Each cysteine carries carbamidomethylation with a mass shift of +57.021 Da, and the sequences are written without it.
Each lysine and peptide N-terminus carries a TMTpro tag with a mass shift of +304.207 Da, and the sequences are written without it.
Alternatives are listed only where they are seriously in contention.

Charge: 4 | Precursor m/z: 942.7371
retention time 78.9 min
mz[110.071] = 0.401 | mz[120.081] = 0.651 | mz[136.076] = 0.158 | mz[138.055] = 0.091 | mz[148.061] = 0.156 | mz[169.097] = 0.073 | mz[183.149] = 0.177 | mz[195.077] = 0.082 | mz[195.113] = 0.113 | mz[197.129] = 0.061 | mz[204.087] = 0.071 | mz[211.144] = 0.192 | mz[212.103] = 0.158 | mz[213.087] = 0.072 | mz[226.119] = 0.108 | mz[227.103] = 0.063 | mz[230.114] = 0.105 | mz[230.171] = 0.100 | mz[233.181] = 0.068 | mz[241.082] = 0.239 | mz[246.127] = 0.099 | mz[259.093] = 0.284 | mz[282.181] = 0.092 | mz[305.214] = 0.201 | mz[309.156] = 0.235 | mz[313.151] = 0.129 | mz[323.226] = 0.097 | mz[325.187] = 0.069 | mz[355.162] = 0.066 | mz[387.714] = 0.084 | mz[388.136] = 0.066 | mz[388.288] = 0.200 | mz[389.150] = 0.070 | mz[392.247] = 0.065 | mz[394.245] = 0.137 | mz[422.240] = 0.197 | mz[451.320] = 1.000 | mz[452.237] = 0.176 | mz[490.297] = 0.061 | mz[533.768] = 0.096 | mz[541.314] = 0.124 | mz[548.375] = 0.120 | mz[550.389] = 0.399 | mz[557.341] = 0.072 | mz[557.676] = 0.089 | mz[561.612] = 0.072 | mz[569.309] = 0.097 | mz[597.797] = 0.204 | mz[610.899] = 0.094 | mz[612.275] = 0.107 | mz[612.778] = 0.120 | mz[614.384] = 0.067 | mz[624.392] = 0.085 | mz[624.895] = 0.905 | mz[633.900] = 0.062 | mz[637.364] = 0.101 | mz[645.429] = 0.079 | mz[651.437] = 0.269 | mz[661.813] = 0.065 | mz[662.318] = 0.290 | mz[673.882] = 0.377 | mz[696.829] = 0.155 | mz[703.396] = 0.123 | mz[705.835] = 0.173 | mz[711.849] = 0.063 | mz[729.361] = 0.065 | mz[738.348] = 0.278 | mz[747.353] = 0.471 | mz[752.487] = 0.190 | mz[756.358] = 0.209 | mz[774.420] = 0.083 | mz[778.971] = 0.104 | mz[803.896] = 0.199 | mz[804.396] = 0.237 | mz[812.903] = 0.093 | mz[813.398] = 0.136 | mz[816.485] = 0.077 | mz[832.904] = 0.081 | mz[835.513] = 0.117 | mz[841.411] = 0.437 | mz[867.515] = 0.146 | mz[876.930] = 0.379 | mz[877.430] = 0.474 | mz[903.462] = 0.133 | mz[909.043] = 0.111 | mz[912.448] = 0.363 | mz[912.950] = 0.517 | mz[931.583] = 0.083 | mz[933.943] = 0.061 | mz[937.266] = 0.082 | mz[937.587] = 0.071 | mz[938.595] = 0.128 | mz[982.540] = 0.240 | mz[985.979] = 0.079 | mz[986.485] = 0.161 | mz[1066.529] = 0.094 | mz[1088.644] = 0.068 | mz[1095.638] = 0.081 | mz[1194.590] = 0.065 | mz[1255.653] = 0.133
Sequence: GQFHEYQESTIGAAFLTQTVCLDDTTVK
Posterior probability: 0.99
Modifications: only the fixed ones; Chemical formula: C154[13C]14H261N37[15N]4O54S; Error: +4.9 ppm; Matched intensity: 57%; Cleavages seen: 21 of 27; Protein match: Ras-related protein Rab-5C (RAB5C, P51148); Position in protein: 44-71
What each peak is: 110.071 (immonium H), 120.081 (immonium F), 136.076 (immonium Y), 212.103 (internal TQ-H2O), 230.114 (internal TQ), 305.214 (whole tag), 387.714 (b4²⁺), 389.150 (internal CLD), 451.320 (y1), 452.237 (b5²⁺), 490.297 (b2), 533.768 (b6²⁺), 550.389 (y2), 597.797 (b7²⁺), 637.364 (b3), 651.437 (y3), 662.318 (b8²⁺), 696.829 (b9-H2O²⁺), 705.835 (b9²⁺), 747.353 (b10-H2O²⁺), 752.487 (y4), 756.358 (b10²⁺), 774.420 (b4), 803.896 (b11-H2O²⁺), 804.396 (b11-H2O²⁺ 13C), 812.903 (b11²⁺), 813.398 (b11²⁺ 13C), 832.904 (b12-NH3²⁺), 841.411 (b12²⁺), 867.515 (y5), 876.930 (b13²⁺), 877.430 (b13²⁺ 13C), 903.462 (b5), 912.448 (b14²⁺), 912.950 (b14²⁺ 13C), 982.540 (y6), 985.979 (b15²⁺), 986.485 (b15²⁺ 13C), 1066.529 (b6), 1194.590 (b7), 1255.653 (y8)

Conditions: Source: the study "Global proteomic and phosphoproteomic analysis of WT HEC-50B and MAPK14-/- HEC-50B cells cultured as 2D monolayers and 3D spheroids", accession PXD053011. This one is from Homo sapiens. Sample conditions: strain: HEC-50B; material: cells; time: 12 days culture; extract: phosphopeptides (Fe-NTA enrichment); mixed conditions: wild type and MAPK14 knockout, 2D monolayer and 3D spheroid; fraction: 2. The proteins were cleaved with trypsin. MS instrument: Orbitrap Exploris 480 | fragmentation: HCD.